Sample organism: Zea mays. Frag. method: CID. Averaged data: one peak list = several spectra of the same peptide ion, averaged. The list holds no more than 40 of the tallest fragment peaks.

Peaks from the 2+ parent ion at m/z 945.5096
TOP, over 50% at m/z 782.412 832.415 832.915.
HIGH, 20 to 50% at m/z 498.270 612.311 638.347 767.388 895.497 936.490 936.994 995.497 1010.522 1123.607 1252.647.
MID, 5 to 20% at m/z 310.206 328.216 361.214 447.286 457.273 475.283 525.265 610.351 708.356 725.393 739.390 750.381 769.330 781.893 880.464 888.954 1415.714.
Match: LLTFYELDLGLNHVSR (0.99)
Mods: none | Monoisotopic mass: 1889.0047 Da | Order not shown by the fragments: V14-R16
Marked peaks:
- 310.206: b3-H2O
- 328.216: b3
- 361.214: y3
- 447.286: a4
- 457.273: b4-H2O
- 475.283: b4
- 498.270: y4
- 525.265: internal-LTFY
- 610.351: a5
- 612.311: y5
- 638.347: b5
- 708.356: y12++
- 725.393: y6
- 739.390: a6
- 767.388: b6
- 781.893: y13++
- 782.412: y7
- 832.415: y14++
- 832.915: y14++ iso1
- 880.464: b7
- 888.954: y15++
- 895.497: y8
- 936.490: precursor-H2O++
- 936.994: precursor-NH3++
- 995.497: b8
- 1010.522: y9
- 1123.607: y10
- 1252.647: y11
- 1415.714: y12